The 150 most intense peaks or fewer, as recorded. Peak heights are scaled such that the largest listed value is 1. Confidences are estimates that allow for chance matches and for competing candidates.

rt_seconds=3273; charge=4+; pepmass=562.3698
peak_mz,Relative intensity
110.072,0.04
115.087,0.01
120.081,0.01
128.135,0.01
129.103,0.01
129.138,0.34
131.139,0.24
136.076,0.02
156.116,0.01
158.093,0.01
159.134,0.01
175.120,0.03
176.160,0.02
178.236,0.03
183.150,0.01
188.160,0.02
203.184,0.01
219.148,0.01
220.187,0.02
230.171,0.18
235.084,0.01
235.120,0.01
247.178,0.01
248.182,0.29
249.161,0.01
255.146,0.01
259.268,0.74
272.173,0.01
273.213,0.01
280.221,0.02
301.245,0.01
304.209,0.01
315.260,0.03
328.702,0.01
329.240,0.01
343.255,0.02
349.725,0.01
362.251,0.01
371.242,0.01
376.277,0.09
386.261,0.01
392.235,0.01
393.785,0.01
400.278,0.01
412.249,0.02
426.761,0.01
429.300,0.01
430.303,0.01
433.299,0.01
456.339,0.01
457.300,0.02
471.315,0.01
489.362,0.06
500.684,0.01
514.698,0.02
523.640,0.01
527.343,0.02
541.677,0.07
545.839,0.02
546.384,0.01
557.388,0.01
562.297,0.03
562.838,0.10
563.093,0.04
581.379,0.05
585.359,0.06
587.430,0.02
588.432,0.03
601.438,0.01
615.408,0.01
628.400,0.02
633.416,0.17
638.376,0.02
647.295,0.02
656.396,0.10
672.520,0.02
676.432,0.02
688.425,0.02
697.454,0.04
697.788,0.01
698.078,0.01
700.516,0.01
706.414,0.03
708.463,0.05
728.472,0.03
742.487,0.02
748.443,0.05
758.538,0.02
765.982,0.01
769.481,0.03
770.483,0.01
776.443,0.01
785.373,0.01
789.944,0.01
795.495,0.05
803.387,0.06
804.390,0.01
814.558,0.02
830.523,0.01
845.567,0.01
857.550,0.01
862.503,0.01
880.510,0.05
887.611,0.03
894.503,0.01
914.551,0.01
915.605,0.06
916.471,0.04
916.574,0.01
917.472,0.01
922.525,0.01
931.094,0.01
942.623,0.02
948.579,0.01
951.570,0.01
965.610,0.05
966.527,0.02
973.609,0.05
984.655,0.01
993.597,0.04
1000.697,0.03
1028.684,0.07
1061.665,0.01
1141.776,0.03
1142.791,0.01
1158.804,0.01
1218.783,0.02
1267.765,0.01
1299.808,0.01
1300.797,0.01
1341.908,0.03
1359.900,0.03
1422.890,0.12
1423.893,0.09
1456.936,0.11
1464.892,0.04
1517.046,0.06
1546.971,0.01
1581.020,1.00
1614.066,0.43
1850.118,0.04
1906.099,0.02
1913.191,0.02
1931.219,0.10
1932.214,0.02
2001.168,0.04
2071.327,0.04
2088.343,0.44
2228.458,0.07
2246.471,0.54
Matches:
1. [+229.1629]-K[+229.1629]INTIIK[+229.1629]N[+0.9840]SGLK[+229.1629] (confidence 99%)
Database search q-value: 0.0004
From protein: Nucleotide-binding protein BSU11020 (yitK, O06746)
Position in protein: 110-121
Neutral mass: 2245.450 Da
Order taken from the database: none
Labelled peaks: 128.135 tag reporter, 129.138 tag reporter, 131.139 tag reporter, 230.171 intact tag, 376.277 y1, 489.362 y2, 546.384 y3, 587.430 b1, 615.408 y4-H2O, 633.416 y4, 672.520 a2, 700.516 b2, 748.443 y5, 814.558 b3, 830.523 y11²⁺, 887.611 a4, 915.605 b4, 1000.697 a5, 1028.684 b5, 1141.776 b6, 1218.783 y7, 1546.971 y10, 1614.066 b8, 2246.471 prec

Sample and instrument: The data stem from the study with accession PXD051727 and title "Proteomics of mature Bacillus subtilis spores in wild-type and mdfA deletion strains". The analysed material came from Bacillus subtilis PY79. Experimental condition: strain: PY79; material: mature spores; extract: high pH reversed-phase peptide fraction; fraction: 8. Digestion was done with trypsin. For these measurements the instrument was Orbitrap Fusion.